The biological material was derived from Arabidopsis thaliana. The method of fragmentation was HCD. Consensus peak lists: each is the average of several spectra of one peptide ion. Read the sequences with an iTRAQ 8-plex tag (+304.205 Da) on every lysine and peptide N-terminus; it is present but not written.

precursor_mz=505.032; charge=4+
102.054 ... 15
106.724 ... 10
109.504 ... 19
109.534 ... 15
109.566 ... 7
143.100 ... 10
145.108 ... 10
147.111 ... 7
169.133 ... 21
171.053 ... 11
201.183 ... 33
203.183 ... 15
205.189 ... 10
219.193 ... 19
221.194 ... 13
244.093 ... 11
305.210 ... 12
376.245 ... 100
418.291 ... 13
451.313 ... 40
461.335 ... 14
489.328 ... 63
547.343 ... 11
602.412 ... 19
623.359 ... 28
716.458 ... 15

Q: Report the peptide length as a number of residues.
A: Length: 13 residues.

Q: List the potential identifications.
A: AILNESSEFVGDK (confident)

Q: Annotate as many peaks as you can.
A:
* 102.05 = immonium E
* 244.09 = internal NE
* 305.21 = cleaved tag
* 376.25 = b1
* 451.31 = y1
* 461.34 = a2
* 489.33 = b2
* 602.41 = b3
* 623.36 = y3
* 716.46 = b4

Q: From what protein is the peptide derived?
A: Triosephosphate isomerase, cytosolic (CTIMC, P48491), residues 101 to 113.